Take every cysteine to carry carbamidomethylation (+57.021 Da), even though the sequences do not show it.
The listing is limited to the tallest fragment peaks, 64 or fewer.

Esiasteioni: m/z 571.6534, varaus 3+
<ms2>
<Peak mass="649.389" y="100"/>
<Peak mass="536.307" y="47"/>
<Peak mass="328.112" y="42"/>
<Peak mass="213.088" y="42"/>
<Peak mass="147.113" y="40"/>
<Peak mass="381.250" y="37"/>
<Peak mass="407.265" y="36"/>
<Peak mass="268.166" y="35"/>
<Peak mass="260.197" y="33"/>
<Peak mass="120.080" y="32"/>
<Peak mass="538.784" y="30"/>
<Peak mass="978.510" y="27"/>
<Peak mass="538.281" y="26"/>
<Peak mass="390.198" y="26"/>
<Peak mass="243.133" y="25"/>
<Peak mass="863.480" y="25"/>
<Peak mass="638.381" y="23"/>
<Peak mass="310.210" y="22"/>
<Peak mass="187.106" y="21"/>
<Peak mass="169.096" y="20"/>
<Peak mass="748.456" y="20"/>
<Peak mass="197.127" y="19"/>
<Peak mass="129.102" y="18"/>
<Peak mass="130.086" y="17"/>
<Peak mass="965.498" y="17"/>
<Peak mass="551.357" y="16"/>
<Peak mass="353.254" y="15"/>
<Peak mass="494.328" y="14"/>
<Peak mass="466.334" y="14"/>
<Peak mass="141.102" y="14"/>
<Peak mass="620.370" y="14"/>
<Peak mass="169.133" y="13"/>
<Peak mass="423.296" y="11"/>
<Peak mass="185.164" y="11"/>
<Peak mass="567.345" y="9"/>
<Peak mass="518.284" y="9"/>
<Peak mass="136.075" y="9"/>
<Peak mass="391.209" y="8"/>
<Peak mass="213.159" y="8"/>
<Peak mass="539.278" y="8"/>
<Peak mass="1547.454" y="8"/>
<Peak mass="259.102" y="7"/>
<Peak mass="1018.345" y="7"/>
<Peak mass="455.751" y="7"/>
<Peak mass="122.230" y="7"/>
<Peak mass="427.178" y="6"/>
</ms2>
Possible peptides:
1. APVILGSPDDVLEFLK	98%
Elemental formula: C80H129N17O24 | Precursor error: -0.7 ppm | Intensity explained: 91% | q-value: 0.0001 | Taxon: Homo sapiens | Observed mass: 1711.938 Da | Order not fixed by the main ion series: A1-P2
Fragment ions: 120.08 imm. F; 129.10 y1-H2O; 130.09 y1-NH3; 141.10 a2; 147.11 y1; 169.10 b2; 169.13 int(PV-CO); 185.16 int(VI-CO); 197.13 int(PV); 213.09 int(PD); 213.16 int(VI); 243.13 int(LE); 260.20 y2; 268.17 b3; 310.21 int(PVI); 328.11 int(PDD); 353.25 a4; 381.25 b4; 390.20 int(LEF); 407.27 y3; 423.30 int(PVIL); 427.18 int(PDDV); 466.33 a5; 494.33 b5; 536.31 y4; 538.28 y9(2+); 538.78 y9(2+) M+1; 551.36 b6; 567.35 int(PVILGS); 620.37 b7-H2O; 638.38 b7; 649.39 y5; 748.46 y6; 863.48 y7; 965.50 b10; 978.51 y8

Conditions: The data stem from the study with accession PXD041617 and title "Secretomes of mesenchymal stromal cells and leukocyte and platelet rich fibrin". Derived from Homo sapiens. Sample details: material: L-PRF conditioned medium; extract: conditioned medium, 3 kDa ultrafiltration. The proteins underwent trypsin digestion. Measured on LTQ Orbitrap Elite (HCD).